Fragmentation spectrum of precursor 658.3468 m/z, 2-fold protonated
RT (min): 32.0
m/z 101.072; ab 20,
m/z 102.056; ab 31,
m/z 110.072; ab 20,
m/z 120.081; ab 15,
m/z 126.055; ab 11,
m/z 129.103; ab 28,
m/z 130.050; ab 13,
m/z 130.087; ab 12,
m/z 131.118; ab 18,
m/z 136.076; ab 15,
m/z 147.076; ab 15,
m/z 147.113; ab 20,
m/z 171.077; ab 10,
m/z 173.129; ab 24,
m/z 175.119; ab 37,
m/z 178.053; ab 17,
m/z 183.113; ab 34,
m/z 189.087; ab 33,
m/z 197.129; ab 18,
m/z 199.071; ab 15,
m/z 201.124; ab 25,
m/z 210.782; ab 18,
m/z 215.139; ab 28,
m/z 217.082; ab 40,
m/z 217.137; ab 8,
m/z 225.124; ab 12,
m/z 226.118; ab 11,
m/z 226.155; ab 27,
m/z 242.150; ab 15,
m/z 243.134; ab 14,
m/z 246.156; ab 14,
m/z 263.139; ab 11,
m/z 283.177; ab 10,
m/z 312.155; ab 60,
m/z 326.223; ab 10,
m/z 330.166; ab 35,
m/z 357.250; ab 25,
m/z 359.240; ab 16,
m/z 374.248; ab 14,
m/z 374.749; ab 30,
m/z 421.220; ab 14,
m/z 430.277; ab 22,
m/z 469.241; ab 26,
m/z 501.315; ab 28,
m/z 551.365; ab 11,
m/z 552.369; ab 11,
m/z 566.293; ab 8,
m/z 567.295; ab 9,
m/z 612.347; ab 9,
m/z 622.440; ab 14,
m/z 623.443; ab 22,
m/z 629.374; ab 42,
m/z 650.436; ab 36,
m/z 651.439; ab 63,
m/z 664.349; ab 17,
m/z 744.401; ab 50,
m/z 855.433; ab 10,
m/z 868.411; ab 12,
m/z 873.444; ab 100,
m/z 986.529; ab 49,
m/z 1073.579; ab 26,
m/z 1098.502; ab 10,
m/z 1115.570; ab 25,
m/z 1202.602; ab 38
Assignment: ISEIEDQAALAR (0.99)
Calculated monoisotopic mass: 1314.6779 Da
Precursor error: +0.8 ppm
Share of listed intensity explained: 56%
Cleavages seen: 11 of 11
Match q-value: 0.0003
Precursor neutral mass: 1314.679 Da
Order not shown by the fragments: none
Peak labels: {"y8": 873.44, "b3-H2O": 312.16, "y7": 744.40, "y9": 986.53, "y6": 629.37, "internal SE": 217.08, "y11": 1202.60, "y1": 175.12, "b3": 330.17, "b2-H2O": 183.11, "internal SE-CO": 189.09, "imm(E)": 102.06, "y5": 501.32, "internal EI-CO": 215.14, "b2": 201.12, "y10": 1115.57, "a2": 173.13, "y4": 430.28, "imm(Q)": 101.07, "y3": 359.24, "internal SE-H2O": 199.07, "y2": 246.16, "internal EI": 243.13, "b8-H2O": 868.41, "internal EI-H2O": 225.12, "y8-H2O": 855.43, "y6-NH3": 612.35}
Probably co-isolated: RPVVVVPPPPQQ (2+, m/z 656.89): y1 147.08, y4 469.24, b5 551.37, y5 566.29, b6 650.44

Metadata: The sample was prepared from Macrostomum lignano. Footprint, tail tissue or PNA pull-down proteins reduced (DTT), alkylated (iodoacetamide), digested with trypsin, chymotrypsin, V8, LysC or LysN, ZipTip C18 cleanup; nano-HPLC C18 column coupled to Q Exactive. Sample details: strain: DV1; material: tail tissue; extract: deglycosylated. Enzyme used for proteolysis: trypsin. Which instrument and fragmentation? Q Exactive and HCD.